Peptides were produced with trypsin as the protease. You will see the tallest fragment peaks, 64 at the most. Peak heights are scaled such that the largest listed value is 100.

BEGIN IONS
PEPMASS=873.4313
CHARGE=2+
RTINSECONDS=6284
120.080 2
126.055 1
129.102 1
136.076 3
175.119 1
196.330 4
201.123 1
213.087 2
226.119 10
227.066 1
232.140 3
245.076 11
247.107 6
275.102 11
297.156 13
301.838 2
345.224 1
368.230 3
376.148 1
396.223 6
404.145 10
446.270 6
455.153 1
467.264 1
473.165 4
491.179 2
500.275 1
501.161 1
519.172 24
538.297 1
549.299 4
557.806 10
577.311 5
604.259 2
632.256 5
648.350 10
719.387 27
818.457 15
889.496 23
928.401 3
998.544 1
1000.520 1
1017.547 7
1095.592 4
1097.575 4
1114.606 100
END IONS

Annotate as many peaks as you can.
136.076 is Imm-Y; 175.119 is y1+; 226.119 is internal PQ; 227.066 is internal ED-H2O; 232.140 is y2+; 245.076 is internal ED; 247.107 is a2+; 275.102 is b2+; 297.156 is internal PQA; 345.224 is y3+; 376.148 is a3+; 396.223 is internal PQAV; 404.145 is b3+; 446.270 is y4+; 467.264 is internal PQAVA; 491.179 is a4+; 500.275 is y10-H2O++; 501.161 is b4-H2O+; 519.172 is b4+; 538.297 is internal PQAVAA; 557.806 is y11++; 577.311 is y5+; 604.259 is a5+; 632.256 is b5+; 648.350 is y6+; 719.387 is y7+; 818.457 is y8+; 889.496 is y9+; 928.401 is b8+; 1000.520 is y10-NH3+; 1017.547 is y10+; 1097.575 is y11-NH3+; 1114.606 is y11+

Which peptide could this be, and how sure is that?
1) [Gln->pyro-Glu]-QYEDLPQAVAAMTLGR (0.99)

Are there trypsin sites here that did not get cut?
Missed cleavages: none.

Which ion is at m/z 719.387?
The peak at m/z 719.387 comes from y7+, that is, the last 7 residues (AAMTLGR), charge 1+.

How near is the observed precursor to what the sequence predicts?
The theoretical m/z is 873.4300, which gives an error of +1.5 ppm.